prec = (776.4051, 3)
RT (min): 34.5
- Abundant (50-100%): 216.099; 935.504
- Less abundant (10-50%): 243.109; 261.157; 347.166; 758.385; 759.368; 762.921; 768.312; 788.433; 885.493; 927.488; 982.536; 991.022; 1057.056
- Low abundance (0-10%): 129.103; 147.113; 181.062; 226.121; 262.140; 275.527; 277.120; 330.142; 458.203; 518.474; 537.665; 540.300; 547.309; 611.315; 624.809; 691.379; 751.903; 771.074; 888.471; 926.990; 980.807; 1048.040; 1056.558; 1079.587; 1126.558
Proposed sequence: SQNQPTGIHREPPPPPFSVNK (confident)
PTMs: none
Elemental formula: C103H159N31O31
Precursor mass error: +5.0 ppm
Peak labels: 935.504 y17^2, 216.099 b2, 885.493 y8, 991.022 y18-17^2, 261.157 y2, 1057.056 y19^2+i, 788.433 y7, 243.109 int(QN), 982.536 y9, 927.488 y17-17^2+i, 1079.587 y10, 540.300 y10^2, 691.379 y6, 458.203 b4, 1056.558 y19^2, 624.809 b11^2, 1048.040 y19-17^2, 926.990 y17-17^2, 330.142 b3, 147.113 y1, 129.103 y1-18, 226.121 int(QP)

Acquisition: The specimen is from Homo sapiens. These are HCD spectra.